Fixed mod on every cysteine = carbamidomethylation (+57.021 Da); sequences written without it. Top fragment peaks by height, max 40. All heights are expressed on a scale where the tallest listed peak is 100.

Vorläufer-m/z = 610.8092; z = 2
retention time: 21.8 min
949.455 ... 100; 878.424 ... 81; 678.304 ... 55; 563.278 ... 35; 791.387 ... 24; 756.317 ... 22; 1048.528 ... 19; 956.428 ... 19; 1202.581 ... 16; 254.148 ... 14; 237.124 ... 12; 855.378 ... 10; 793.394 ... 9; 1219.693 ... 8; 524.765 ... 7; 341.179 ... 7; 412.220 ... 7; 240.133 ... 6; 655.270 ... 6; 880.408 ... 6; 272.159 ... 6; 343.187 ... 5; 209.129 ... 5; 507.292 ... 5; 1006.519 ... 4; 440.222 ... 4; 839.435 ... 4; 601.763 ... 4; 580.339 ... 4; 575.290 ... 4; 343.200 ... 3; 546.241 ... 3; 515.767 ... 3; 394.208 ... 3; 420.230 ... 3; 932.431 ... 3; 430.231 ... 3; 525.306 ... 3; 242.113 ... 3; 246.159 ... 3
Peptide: ATVASIDTESAR (very strong)
PTMs: none | Calculated monoisotopic mass: 1219.6044 Da | Precursor mass error: -0.5 ppm | Bonds covered: 8 of 11 | Protein: 3-hydroxybutyryl-CoA dehydratase (CCNA_03613, A0A0H3CC15) | Protein positions: 107-118 | Precursor neutral mass: 1219.604 Da | Stretches of unproven order: T8-S10, A11-R12
Annotation: 246.159 [y2], 254.148 [b3-H2O], 272.159 [b3], 343.200 [b4], 412.220 [b5-H2O], 430.231 [b5], 515.767 [y10-H2O++], 524.765 [y10++], 525.306 [b6-H2O], 563.278 [y5], 575.290 [y11++], 678.304 [y6], 791.387 [y7], 878.424 [y8], 932.431 [y9-NH3], 949.455 [y9], 1048.528 [y10]
Further peaks fit a co-eluting peptide: TYTVTDDSYR/2 at m/z 610.77, with 655.270 [y5], 756.317 [y6], 855.378 [y7], 956.428 [y8]

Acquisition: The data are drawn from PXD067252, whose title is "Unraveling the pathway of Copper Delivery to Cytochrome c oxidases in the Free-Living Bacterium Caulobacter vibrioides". Biological source: Caulobacter vibrioides NA1000. Proteins were subjected to digestion with trypsin. Spectrometer: timsTOF Pro.